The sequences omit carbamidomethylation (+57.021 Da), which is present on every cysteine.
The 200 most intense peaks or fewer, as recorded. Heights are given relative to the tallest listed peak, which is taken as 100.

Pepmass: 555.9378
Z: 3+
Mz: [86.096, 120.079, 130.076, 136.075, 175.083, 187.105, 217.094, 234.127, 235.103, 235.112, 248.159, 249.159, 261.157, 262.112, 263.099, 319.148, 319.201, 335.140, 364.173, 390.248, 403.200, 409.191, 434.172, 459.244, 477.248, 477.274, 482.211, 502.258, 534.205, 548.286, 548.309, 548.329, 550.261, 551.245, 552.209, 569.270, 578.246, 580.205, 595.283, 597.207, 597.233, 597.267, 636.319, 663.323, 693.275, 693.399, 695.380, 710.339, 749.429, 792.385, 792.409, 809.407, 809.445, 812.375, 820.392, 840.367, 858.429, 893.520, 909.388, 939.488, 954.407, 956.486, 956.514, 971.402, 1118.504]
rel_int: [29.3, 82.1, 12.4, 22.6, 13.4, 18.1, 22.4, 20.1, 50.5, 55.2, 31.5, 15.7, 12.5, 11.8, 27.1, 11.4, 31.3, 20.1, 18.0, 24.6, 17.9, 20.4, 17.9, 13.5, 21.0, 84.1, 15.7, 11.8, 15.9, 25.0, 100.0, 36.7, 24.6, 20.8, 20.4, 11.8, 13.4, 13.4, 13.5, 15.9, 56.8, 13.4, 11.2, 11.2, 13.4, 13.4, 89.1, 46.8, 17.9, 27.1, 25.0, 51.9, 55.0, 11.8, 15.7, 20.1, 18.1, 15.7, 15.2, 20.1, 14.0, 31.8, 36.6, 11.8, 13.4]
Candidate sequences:
1. DFGNYLFNFASAATK, 99%
Modifications: none
Elemental formula: C78H108N18O23
Intensity explained: 54%
Bond coverage: 10 of 14
From protein: Synapse-associated protein 1 (SYAP1, Q96A49)
Location: 56-70
Protein's organism: Homo sapiens
Precursor neutral mass: 1664.792 Da
Annotated peaks: 548.309 (y6+); 695.380 (y7+); 477.274 (y5+); 120.079 (imm(F)); 597.233 (b5+); 235.112 (a2+); 809.407 (y8+); 956.486 (y9+); 248.159 (y2+); 319.201 (y3+); 86.096 (imm(L/I)); 263.099 (b2+); 792.385 (y8-NH3+); 550.261 (precursor-NH3+++); 136.075 (imm(Y)); 409.191 (int(FNF)); 335.140 (int(GNY)); 840.367 (b7-NH3+); 187.105 (y4-NH3++); 434.172 (b4+); 482.211 (int(FGNY)); 954.407 (b8-NH3+); 580.205 (b5-NH3+); 693.275 (b6-NH3+); 1118.504 (b9+)

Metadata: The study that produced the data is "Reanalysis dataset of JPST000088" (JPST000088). The origin of the sample is Homo sapiens. Human dermal fibroblast proteome digested, analysed without prefractionation on a two-meter-long monolithic silica C18 capillary column coupled to a TripleTOF 5600; searched with ProteinPilot, X!Tandem and Comet at 1% FDR. Peptides were generated by digestion with trypsin. Acquisition was done on TripleTOF 5600.